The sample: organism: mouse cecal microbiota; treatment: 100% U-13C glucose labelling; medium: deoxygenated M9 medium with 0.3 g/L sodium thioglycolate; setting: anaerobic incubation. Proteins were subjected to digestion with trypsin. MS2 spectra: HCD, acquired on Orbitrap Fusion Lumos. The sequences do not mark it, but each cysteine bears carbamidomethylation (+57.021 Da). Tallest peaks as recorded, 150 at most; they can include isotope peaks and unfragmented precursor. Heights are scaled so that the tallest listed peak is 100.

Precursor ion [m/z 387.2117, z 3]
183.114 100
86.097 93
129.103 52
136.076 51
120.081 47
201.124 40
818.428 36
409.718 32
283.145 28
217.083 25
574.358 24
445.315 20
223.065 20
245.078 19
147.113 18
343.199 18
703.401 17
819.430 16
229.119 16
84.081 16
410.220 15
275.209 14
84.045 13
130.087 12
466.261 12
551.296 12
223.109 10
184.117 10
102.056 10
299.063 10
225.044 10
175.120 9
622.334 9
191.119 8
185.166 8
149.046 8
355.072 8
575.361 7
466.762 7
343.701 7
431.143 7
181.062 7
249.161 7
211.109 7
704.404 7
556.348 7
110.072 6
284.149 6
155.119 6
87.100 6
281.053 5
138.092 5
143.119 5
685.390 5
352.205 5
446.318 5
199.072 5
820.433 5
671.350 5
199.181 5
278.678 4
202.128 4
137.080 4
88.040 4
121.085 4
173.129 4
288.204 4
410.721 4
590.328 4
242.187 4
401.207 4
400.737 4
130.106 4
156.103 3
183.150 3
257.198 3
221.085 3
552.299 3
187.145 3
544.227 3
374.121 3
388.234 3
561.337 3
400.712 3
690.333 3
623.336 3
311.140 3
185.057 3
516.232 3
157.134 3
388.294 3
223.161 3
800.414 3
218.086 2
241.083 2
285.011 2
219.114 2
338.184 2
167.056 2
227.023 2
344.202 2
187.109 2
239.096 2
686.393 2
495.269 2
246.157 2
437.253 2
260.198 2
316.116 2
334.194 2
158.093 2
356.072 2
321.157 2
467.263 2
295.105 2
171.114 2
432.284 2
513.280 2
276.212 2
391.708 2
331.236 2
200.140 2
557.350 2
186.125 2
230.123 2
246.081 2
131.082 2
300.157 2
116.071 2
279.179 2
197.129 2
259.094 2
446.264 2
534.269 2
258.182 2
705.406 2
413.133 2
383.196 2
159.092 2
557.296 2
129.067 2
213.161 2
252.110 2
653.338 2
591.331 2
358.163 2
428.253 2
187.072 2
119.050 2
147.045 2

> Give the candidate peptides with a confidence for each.
EVIDEEGLKK
How sure: 99%
Other candidates: none

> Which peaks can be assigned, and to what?
86.097	imm L/I
129.103	y1-H2O
201.124	a2
818.428	y7
409.718	y7(2+)
574.358	y5
445.315	y4
147.113	y1
343.199	y6-H2O(2+)
703.401	y6
819.430	y7 iso1
229.119	b2
84.081	imm K-NH3
410.220	y7(2+) iso1
275.209	y2
84.045	imm E-H2O
130.087	y1-NH3
466.261	y8(2+)
102.056	a1
575.361	y5 iso1
466.762	y8(2+) iso1
343.701	y6-H2O(2+) iso1
431.143	int. DEEG
211.109	b2-H2O
704.404	y6 iso1
556.348	y5-H2O
87.100	imm L/I iso1
685.390	y6-H2O
352.205	y6(2+)
446.318	y4 iso1
820.433	y7 iso2
278.678	y5-H2O(2+)
202.128	a2 iso1
88.040	imm D
410.721	y7(2+) iso2
401.207	y7-NH3(2+)
130.106	y1-H2O iso1
257.198	y2-H2O
374.121	int. DEE
400.712	y7-H2O(2+)
223.161	y4(2+)
800.414	y7-H2O
344.202	y9(3+)
686.393	y6-H2O iso1
316.116	int. EEG
467.263	y8(2+) iso2
276.212	y2 iso1
557.350	y5-H2O iso1
230.123	b2 iso1
300.157	int. EGL
279.179	y5-H2O(2+) iso1
258.182	y2-NH3
705.406	y6 iso2
358.163	int. IDE
428.253	int. EGLK